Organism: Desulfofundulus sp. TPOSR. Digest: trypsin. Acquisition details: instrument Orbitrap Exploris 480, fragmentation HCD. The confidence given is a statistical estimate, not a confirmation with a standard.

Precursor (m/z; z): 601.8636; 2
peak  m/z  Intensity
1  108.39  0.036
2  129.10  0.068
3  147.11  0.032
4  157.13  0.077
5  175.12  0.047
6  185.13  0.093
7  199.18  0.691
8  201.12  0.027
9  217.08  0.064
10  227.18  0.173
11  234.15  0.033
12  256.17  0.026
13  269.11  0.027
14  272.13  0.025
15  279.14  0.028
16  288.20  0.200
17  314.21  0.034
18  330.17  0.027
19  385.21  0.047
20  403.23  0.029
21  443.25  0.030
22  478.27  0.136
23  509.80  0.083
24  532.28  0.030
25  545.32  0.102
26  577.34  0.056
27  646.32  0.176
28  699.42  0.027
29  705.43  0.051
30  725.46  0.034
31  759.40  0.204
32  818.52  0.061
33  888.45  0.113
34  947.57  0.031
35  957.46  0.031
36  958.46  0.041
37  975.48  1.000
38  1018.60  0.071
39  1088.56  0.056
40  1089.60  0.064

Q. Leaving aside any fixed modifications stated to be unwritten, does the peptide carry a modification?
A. No, none.

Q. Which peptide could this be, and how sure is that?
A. IAAELKVPFSK, probability 99%

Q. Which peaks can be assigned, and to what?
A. 147.11: y1; 234.15: y2; 478.27: y4; 577.34: y5; 705.43: y6; 818.52: y7; 1018.60: y9; 509.80: y9++; 545.32: y10++; 185.13: b2; 256.17: b3; 385.21: b4; 725.46: b7; 129.10: y1-H2O; 157.13: a2; 272.13: internal-AAE
Likely co-fragmented peptide: LISEINEDLR [z=2] - 175.12: y1; 227.18: b2; 288.20: y2; 314.21: b3; 403.23: y3; 443.25: b4; 532.28: y4; 646.32: y5; 759.40: y6; 888.45: y7; 975.48: y8; 1088.56: y9